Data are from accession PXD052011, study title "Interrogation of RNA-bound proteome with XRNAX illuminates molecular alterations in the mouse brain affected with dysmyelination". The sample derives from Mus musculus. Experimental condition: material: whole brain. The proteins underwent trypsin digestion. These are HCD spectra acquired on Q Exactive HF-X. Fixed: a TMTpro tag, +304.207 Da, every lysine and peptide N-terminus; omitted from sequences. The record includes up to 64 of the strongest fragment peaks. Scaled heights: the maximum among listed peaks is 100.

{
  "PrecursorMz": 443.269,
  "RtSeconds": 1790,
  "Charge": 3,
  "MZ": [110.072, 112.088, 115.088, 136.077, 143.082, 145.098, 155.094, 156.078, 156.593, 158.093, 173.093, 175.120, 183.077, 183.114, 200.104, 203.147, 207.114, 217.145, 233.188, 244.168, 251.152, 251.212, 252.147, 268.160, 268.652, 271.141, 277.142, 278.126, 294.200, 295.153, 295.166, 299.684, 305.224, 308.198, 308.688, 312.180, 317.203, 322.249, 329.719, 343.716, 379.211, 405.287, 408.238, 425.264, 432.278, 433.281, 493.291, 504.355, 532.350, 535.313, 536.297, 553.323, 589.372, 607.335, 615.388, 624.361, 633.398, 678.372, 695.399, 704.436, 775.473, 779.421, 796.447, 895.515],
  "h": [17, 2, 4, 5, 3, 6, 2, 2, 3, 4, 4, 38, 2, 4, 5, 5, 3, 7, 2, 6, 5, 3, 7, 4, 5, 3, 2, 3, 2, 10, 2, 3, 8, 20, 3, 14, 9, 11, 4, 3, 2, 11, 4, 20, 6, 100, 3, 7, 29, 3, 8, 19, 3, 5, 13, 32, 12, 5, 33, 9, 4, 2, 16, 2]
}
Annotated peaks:
y1	175.120
y2	312.180
y2^2+	156.593
y3	425.264
y4	553.323
y5	624.361
y6	695.399
y7	796.447
y8	895.515
b3	633.398
b4	704.436
b5	775.473
y1-NH3	158.093
y2-NH3	295.153
y3-NH3	408.238
y4-H2O	535.313
y4-NH3	536.297
y4-NH3^2+	268.652
y5-NH3	607.335
y6-NH3	678.372
y7-NH3	779.421
b3-H2O	615.388
internal AA-CO	115.088
internal AA	143.082
internal TA-CO	145.098
internal TA	173.093
internal AQ	200.104
internal LH	251.152
internal AAQ	271.141
internal QLH	379.211
H immonium	110.072
R-NH3 immonium	112.088
Peptide: QVTAAQLHR 0.99
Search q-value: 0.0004; Protein: Large ribosomal subunit protein uL13m (Mrpl13, Q9D1P0); Protein positions: 89-97